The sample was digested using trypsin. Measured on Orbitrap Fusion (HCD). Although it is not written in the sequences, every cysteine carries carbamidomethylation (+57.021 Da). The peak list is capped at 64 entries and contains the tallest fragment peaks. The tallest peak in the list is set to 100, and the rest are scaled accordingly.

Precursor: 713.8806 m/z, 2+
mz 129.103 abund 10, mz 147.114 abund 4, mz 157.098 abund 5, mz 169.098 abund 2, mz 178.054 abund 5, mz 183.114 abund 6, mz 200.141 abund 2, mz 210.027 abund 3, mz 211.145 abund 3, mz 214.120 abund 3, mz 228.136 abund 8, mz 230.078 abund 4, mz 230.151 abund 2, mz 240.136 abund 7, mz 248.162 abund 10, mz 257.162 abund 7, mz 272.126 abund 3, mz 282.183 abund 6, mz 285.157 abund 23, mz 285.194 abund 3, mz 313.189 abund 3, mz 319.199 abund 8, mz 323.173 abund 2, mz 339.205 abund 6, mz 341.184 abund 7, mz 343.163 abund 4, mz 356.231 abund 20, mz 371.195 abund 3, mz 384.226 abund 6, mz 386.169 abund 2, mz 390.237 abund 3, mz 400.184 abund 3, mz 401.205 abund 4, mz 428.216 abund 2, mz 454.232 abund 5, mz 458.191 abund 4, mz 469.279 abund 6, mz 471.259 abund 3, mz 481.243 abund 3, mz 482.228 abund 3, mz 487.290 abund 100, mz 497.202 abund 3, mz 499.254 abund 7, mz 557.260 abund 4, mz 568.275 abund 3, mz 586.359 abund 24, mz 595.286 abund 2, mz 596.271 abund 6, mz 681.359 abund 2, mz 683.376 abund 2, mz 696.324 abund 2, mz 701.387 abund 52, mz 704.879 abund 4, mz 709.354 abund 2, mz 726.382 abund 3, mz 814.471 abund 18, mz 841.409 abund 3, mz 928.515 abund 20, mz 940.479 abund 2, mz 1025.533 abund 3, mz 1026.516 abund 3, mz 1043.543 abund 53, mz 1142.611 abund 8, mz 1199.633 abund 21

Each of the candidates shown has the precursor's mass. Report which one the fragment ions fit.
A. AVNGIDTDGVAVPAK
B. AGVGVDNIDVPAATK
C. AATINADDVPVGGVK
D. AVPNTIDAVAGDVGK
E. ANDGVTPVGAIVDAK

Candidate B, AGVGVDNIDVPAATK.

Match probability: 99%
Fragment assignments: 129.103 y(1)-H2O+, 147.114 y(1)+, 157.098 internal-GV, 169.098 internal-PA, 200.141 a(3)+, 214.120 internal-GVG, 228.136 b(3)+, 230.078 internal-DN, 230.151 y(2)-H2O+, 240.136 internal-PAA, 248.162 y(2)+, 257.162 a(4)+, 272.126 internal-GVD, 285.157 b(4)+, 313.189 internal-GVGV, 319.199 y(3)+, 339.205 internal-VPAA, 341.184 internal-PAAT, 343.163 internal-DNI, 356.231 a(5)+, 371.195 internal-VGVD, 384.226 b(5)+, 386.169 internal-GVDN, 390.237 y(4)+, 458.191 internal-DNID, 469.279 y(5)-H2O+, 471.259 a(6)+, 481.243 b(6)-H2O+, 487.290 y(5)+, 499.254 b(6)+, 586.359 y(6)+, 595.286 b(7)-H2O+, 596.271 b(7)-NH3+, 683.376 y(7)-H2O+, 701.387 y(7)+, 704.879 precursor-H2O++, 709.354 b(8)-NH3+, 726.382 b(8)+, 814.471 y(8)+, 841.409 b(9)+, 928.515 y(9)+, 940.479 b(10)+, 1025.533 y(10)-H2O+, 1026.516 y(10)-NH3+, 1043.543 y(10)+, 1142.611 y(11)+, 1199.633 y(12)+